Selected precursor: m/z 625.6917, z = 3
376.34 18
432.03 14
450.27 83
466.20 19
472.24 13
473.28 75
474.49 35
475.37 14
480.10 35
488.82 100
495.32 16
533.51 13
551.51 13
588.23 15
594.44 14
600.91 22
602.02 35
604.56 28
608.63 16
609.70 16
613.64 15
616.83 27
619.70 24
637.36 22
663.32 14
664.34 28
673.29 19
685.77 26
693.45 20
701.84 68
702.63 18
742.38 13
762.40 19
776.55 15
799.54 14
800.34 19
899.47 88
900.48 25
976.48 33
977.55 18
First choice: IYDLNK(+229.16)PEAEPK(+229.16) 99%
Mods: a TMT 6/10/11-plex tag on K6 and a TMT 6/10/11-plex tag on K12 | Molecular formula: C80[13C]8H141N17[15N]2O25 | Precursor error: -1.2 ppm | Matched intensity: 59% | From protein: Serine-threonine kinase receptor-associated protein (STRAP, Q9Y3F4) | Neutral mass: 1874.053 Da | Residues whose order the peaks leave open: N5-K6, P7-E8
Interpreted peaks: b6 2+ at 488.82; y6 at 899.47; y6 2+ at 450.27; y2 at 473.28; b10 2+ at 701.84; b8 2+ at 602.02; b6 at 976.48; y8 2+ at 685.77; y6 isotope at 900.48; b9 2+ at 637.36; y4 at 673.29; y10 2+ at 800.34; y1 at 376.34; b6 isotope at 977.55; y11 3+ at 588.23; y9 2+ at 742.38

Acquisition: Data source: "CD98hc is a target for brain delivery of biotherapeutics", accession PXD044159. Sample organism: Homo sapiens. The study engineers an Fc-based transport vehicle binding CD98hc (SLC3A2) to carry antibodies across the blood-brain barrier, and characterises its kinetics and biodistribution in knock-in mice and cynomolgus monkeys. These runs are TMT-multiplexed proteomics of isolated brain vessels (capillaries), likely used to profile membrane transporter targets such as CD98hc at the blood-brain barrier. The runs are two TMT sets, each split into 8 high-pH fractions. Peptides were generated by digestion with trypsin. These are CID spectra acquired on Orbitrap Fusion. Fragment tolerance: 0.5 m/z.